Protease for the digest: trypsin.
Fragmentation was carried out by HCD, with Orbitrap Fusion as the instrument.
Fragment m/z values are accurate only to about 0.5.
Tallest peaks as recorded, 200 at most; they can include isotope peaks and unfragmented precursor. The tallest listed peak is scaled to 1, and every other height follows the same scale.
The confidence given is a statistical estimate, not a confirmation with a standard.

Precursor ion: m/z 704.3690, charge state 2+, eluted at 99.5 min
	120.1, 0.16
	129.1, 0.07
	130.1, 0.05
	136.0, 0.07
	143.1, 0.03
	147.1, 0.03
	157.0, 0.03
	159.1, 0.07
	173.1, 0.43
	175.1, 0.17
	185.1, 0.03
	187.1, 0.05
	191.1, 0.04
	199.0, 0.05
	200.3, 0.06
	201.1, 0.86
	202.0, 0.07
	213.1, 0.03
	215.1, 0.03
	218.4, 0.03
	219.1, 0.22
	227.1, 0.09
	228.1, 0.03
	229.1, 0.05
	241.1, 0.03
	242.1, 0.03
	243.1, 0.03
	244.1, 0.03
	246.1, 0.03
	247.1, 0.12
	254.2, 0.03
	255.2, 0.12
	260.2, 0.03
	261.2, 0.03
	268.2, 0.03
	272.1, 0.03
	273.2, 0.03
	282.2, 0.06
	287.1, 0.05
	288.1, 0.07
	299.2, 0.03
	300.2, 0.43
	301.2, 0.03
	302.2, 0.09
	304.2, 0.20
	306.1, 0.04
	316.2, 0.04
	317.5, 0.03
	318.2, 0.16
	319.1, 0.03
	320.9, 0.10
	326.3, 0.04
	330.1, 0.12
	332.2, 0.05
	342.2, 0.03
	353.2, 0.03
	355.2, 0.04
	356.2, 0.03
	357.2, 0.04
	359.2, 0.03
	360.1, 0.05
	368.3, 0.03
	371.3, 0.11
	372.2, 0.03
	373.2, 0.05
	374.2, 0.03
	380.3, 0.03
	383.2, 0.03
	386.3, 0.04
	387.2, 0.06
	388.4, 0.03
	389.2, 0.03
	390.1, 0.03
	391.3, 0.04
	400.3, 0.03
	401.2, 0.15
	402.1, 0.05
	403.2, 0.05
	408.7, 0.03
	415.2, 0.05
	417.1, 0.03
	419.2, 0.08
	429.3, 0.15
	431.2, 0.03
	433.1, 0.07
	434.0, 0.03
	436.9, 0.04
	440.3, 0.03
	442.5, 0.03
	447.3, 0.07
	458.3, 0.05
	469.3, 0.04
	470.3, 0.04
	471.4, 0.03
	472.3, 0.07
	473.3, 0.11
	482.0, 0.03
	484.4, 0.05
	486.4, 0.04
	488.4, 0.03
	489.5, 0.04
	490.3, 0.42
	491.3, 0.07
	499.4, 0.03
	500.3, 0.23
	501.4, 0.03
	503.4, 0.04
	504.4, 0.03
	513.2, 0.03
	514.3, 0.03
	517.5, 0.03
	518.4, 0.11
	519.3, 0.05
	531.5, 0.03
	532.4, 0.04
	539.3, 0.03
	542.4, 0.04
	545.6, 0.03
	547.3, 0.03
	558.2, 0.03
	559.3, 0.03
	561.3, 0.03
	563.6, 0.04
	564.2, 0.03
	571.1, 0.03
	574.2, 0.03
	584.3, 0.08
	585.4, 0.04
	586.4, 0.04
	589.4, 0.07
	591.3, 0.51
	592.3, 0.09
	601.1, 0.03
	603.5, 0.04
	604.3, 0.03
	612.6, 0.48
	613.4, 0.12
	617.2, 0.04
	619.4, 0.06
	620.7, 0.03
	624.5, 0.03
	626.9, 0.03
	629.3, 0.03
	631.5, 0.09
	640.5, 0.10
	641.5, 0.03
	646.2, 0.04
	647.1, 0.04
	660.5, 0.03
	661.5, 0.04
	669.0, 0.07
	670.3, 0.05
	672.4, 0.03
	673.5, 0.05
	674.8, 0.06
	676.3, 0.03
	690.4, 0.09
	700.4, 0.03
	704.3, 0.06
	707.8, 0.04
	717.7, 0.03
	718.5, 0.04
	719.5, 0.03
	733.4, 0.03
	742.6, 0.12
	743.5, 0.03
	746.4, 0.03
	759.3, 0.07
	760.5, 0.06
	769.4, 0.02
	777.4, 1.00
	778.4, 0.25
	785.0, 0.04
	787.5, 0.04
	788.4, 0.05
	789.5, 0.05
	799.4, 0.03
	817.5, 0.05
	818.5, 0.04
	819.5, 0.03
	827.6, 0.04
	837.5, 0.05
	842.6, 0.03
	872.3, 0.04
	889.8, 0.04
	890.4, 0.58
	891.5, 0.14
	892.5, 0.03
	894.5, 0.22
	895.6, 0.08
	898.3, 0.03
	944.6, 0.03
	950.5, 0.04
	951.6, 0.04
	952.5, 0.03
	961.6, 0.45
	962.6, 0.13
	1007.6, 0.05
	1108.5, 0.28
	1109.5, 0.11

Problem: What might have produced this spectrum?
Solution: SLVFALWTGEER
Conf.: 99%

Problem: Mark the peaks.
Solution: [(175.1, "y1+"), (304.2, "y2+"), (490.3, "y4+"), (591.3, "y5+"), (777.4, "y6+"), (890.4, "y7+"), (961.6, "y8+"), (1108.5, "y9+"), (201.1, "b2+"), (300.2, "b3+"), (447.3, "b4+"), (518.4, "b5+"), (631.5, "b6+"), (817.5, "b7+"), (473.3, "y4-NH3+"), (759.3, "y6-H2O+"), (282.2, "b3-H2O+"), (429.3, "b4-H2O+"), (500.3, "b5-H2O+"), (173.1, "a2+"), (419.2, "a4+"), (120.1, "imm(F)"), (159.1, "imm(W)"), (491.3, "y4+ isotope"), (501.4, "b5-H2O+ isotope"), (519.3, "b5+ isotope"), (592.3, "y5+ isotope"), (778.4, "y6+ isotope"), (891.5, "y7+ isotope"), (962.6, "y8+ isotope"), (1109.5, "y9+ isotope")]

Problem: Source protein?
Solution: M28 family peptidase (HKX05_10855, A0A7Y7QUI3, Sphingomonas sanguinis), residues 355 to 366 (other genes whose proteins hold it: 4).

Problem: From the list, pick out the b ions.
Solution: b2, b3, b4, b5, b6 and b7.